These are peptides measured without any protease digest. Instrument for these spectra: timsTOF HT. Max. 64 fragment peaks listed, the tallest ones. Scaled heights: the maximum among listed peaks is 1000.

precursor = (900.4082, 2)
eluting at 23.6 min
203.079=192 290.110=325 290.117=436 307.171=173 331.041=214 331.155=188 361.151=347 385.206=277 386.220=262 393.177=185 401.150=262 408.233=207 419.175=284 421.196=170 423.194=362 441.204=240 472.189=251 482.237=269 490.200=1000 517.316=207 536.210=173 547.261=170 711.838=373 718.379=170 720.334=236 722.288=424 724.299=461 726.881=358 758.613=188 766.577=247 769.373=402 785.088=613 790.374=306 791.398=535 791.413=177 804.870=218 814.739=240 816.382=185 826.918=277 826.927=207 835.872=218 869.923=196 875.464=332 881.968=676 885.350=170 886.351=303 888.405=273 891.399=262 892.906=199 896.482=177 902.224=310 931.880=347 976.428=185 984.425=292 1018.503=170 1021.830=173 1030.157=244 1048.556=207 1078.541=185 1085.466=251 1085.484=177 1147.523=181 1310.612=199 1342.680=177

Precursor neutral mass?
From (m/z − 1.00728) × 2 we get 1798.802 Da.

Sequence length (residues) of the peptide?
It has 15 residues.

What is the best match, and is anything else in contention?
ASMAEPKTVYWDRDM
Estimated probability: 99%
Lower-ranked matches: none in contention

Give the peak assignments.
- b5, 490.20
- b3, 290.12
- y5, 722.29
- b4, 361.15
- y7, 984.43
- p-H2O++, 891.40
- b5-H2O, 472.19
- y8, 1085.47
- y11++, 720.33
- y10, 1310.61
- b8, 816.38
- b10, 1078.54
- y4, 536.21
- y6, 885.35

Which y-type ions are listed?
y4, y5, y6, y7, y8, y10 and y11.

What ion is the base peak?
m/z: 490.200 | Ion: b5 | Description: the first 5 residues (ASMAE), charge 1+

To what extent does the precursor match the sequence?
Error 0.0 ppm vs. calculated m/z 900.4082.